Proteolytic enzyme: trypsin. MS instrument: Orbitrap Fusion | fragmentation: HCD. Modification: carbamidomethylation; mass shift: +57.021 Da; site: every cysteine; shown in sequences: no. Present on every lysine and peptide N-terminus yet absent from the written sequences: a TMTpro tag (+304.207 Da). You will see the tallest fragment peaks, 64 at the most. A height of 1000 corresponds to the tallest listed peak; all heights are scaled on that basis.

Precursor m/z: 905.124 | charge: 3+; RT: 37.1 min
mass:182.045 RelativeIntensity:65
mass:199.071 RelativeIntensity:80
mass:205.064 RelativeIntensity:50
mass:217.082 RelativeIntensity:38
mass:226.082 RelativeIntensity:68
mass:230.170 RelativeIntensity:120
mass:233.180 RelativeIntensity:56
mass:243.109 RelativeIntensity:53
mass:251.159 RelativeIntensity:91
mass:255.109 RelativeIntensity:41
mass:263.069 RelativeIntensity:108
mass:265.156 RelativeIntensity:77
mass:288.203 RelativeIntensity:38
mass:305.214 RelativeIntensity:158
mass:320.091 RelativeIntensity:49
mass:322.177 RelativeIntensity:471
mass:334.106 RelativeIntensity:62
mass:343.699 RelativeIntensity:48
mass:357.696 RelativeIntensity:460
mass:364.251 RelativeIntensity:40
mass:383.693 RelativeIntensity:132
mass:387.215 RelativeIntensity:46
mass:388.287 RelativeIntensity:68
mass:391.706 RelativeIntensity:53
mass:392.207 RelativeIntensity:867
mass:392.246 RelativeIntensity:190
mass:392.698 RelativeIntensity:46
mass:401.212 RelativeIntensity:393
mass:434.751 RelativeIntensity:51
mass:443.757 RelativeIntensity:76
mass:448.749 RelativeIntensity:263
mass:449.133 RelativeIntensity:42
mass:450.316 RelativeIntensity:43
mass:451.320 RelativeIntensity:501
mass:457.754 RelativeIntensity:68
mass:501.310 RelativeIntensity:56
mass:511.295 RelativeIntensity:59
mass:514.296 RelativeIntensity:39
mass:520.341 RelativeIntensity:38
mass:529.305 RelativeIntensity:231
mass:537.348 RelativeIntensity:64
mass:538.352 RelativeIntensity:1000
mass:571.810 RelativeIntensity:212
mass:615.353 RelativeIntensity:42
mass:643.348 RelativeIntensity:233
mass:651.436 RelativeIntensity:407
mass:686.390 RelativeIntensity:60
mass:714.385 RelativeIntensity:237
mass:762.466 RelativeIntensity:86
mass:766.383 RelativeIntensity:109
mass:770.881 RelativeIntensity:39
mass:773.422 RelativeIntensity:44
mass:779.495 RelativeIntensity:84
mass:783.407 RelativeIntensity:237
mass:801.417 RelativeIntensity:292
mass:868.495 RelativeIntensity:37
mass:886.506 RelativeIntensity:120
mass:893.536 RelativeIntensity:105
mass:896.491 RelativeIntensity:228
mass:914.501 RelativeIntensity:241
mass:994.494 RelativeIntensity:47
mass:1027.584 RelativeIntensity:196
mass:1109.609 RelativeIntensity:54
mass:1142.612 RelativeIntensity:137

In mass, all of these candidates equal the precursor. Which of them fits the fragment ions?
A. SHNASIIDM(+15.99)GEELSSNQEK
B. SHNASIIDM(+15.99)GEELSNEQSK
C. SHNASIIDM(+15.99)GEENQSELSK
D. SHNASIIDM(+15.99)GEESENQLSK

D

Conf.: 99%
Fragment matches: 199.071 is ES-H2O internal | 205.064 is M(+15.99)G internal | 217.082 is ES internal | 243.109 is NQ internal | 263.069 is DM(+15.99) internal | 265.156 is b2²⁺ | 305.214 is intact tag | 320.091 is DM(+15.99)G internal | 322.177 is b3²⁺ | 334.106 is M(+15.99)GE internal | 357.696 is b4²⁺ | 364.251 is a1 | 392.207 is b5-H2O²⁺ | 392.246 is b1 | 392.698 is b5-NH3²⁺ | 401.212 is b5²⁺ | 448.749 is b6-H2O²⁺ | 449.133 is DM(+15.99)GE internal | 451.320 is y1 | 457.754 is b6²⁺ | 501.310 is a2 | 511.295 is b2-H2O | 514.296 is b7²⁺ | 520.341 is y2-H2O | 529.305 is b2 | 538.352 is y2 | 571.810 is b8²⁺ | 615.353 is a3 | 643.348 is b3 | 651.436 is y3 | 686.390 is a4 | 714.385 is b4 | 762.466 is y4-NH3 | 773.422 is a5 | 779.495 is y4 | 783.407 is b5-H2O | 801.417 is b5 | 886.506 is a6 | 893.536 is y5 | 896.491 is b6-H2O | 914.501 is b6 | 1027.584 is b7 | 1109.609 is y7 | 1142.612 is b8